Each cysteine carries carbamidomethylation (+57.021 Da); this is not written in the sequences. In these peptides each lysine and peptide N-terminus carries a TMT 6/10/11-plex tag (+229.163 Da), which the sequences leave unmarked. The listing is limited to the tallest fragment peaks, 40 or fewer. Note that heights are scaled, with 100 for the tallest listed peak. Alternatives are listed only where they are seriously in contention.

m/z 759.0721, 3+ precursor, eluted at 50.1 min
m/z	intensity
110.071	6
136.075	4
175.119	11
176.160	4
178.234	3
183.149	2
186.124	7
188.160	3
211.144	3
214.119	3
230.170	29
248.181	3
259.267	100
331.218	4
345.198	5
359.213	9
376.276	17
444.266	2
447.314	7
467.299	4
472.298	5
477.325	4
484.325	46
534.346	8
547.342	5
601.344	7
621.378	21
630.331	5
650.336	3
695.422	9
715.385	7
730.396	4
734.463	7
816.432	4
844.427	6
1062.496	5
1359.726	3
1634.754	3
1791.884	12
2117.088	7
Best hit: EIENEW(+31.99)EQKDPLVR
Confidence in the match: highly likely
Modifications: dioxidation on W6; Molecular formula: C94[13C]8H161N23[15N]2O33; Theoretical neutral mass: 2274.1898 Da; Share of listed intensity explained: 38%; Bonds covered: 8 of 13; Measured neutral mass: 2274.194 Da
Identified fragments:
- 175.12: y1+
- 484.33: y4+
- 359.21: b1+
- 472.30: b2+
- 601.34: b3+
- 715.39: b4+
- 844.43: b5+
- 1062.50: b6+
- 1791.88: b10+
- 467.30: y4-NH3+
- 331.22: a1+
- 816.43: a5+
- 730.40: internal EQKD
- 230.17: tag ion

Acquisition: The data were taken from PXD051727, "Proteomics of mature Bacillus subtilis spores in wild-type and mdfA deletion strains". The sample comes from Bacillus subtilis PY79. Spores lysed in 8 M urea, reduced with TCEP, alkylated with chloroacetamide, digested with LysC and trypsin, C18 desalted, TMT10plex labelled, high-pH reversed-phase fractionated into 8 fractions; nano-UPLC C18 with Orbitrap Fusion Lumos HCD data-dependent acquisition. Sample details: strain: PY79; material: mature spores; extract: high pH reversed-phase peptide fraction; fraction: 2. Digest: trypsin.